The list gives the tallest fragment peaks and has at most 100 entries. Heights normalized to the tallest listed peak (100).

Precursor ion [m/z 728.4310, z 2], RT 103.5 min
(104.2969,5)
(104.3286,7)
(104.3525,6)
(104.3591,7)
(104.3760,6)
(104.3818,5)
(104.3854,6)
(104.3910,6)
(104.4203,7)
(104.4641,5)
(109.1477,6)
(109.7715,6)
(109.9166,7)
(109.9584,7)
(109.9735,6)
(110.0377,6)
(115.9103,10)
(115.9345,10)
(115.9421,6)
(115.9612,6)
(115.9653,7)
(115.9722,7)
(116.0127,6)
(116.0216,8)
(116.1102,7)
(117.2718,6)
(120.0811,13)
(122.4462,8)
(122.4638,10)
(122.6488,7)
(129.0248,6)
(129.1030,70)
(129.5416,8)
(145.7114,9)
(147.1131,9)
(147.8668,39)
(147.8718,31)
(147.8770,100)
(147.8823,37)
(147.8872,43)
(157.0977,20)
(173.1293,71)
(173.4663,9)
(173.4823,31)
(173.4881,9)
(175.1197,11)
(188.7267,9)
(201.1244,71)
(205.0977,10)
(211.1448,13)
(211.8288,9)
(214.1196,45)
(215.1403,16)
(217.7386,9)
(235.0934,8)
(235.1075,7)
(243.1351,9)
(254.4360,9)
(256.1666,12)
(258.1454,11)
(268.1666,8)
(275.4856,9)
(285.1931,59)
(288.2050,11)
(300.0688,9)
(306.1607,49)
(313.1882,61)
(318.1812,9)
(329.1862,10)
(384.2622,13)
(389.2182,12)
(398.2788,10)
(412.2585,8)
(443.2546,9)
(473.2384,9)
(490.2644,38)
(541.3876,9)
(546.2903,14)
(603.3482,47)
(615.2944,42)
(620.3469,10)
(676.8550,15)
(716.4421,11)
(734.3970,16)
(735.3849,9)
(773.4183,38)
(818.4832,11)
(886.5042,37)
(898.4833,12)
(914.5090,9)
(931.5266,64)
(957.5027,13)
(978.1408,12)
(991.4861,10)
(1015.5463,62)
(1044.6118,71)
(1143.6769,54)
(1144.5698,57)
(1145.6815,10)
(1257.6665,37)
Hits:
#1 GVGVVLNTILTNQK [confident, 99%]
Molecular formula: C64H114N18O20 | Calculated mass: 1454.8457 Da | Error: +1.2 ppm | Backbone bonds with an ion: 9 of 13 | Protein match: Radical SAM domain protein (DVU_3018, Q726T8) | Protein positions: 223-236 | Protein's organism: Nitratidesulfovibrio vulgaris | Measured neutral mass: 1454.847 Da | Stretches of unproven order: G1-V2, N7-I9, N12-Q13
Fragment assignments: 129.1030 a_2 | 147.1131 y_1 | 157.0977 b_2 | 214.1196 b_3 | 256.1666 internal VGV | 258.1454 y_2-NH3 | 285.1931 a_4 | 313.1882 b_4 | 329.1862 internal LNT | 384.2622 a_5 | 389.2182 y_3 | 412.2585 b_5 | 473.2384 y_4-NH3 | 490.2644 y_4 | 603.3482 y_5 | 931.5266 y_8 | 1044.6118 y_9 | 1143.6769 y_10
Looks chimeric with: SLLEELNLEELR, 2+, precursor 729.40. Ions: 175.1197 y_1 | 201.1244 b_2 | 288.2050 y_2 | 443.2546 b_4 | 546.2903 y_4 | 773.4183 y_6 | 886.5042 y_7 | 1015.5463 y_8 | 1257.6665 y_10

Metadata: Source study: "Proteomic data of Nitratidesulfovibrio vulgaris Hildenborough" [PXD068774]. Sample origin: Nitratidesulfovibrio vulgaris str. Hildenborough. Recorded for this sample: strain: Hildenborough DSM 644; material: whole cell pellet; treatment: no sulfamethoxazole; dose: 0 µM; medium: hydrogen, acetate, sulfate; time: day 31, late stationary phase; extract: tryptic digest of crude extract. The proteins underwent trypsin digestion. Spectra were acquired by HCD fragmentation; the instrument was Orbitrap Fusion.